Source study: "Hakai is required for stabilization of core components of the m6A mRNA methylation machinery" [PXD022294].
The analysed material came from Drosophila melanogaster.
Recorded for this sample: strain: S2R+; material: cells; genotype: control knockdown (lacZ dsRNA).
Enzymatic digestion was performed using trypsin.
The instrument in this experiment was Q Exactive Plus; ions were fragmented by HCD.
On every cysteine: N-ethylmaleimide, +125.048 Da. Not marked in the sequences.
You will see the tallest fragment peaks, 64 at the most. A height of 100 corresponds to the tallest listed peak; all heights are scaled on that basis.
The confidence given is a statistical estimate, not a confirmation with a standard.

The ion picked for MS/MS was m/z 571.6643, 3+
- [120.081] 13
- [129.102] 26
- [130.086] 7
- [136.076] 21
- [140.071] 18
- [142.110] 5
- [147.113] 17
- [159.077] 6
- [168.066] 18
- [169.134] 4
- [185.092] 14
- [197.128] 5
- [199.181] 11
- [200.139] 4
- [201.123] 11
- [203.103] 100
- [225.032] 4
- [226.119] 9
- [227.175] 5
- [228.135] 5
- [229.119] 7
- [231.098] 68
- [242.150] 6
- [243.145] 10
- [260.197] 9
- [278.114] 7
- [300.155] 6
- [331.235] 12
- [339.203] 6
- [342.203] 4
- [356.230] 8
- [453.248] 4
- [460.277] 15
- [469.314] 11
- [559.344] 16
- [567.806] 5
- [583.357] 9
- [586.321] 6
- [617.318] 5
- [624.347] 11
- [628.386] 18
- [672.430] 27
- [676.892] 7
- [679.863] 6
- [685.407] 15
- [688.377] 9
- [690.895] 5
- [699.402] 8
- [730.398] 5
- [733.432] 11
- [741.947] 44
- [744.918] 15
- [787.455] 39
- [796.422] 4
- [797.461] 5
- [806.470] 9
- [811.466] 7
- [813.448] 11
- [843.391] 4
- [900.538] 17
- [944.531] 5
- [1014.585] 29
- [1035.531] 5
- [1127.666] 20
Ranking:
#1 TELNKLNIDLVEALK [very strong]
Protein match: Pyridoxal-dependent decarboxylase domain-containing protein 1 (Dmel\CG1486, Q9VRG8); Residues: 601-615; Species: Drosophila melanogaster; Measured neutral mass: 1711.971 Da; Residues the ladder does not order: none
Explained peaks: {"129.102": "y1-H2O", "130.086": "y1-NH3", "147.113": "y1", "200.139": "int. LN-CO", "201.123": "int. ID-CO", "203.103": "a2", "228.135": "int. LN", "229.119": "int. ID", "231.098": "b2", "243.145": "int. NK", "260.197": "y2", "300.155": "int. VEA", "331.235": "y3", "342.203": "int. IDL", "356.230": "int. LNK", "460.277": "y4", "469.314": "int. LNKL", "559.344": "y5", "586.321": "b5", "628.386": "y11 2+", "672.430": "y6", "676.892": "y12-NH3 2+", "685.407": "y12 2+", "699.402": "b6", "733.432": "y13-NH3 2+", "741.947": "y13 2+", "787.455": "y7", "796.422": "b7-NH3", "797.461": "y14-H2O 2+", "806.470": "y14 2+", "813.448": "b7", "900.538": "y8", "1014.585": "y9", "1127.666": "y10"}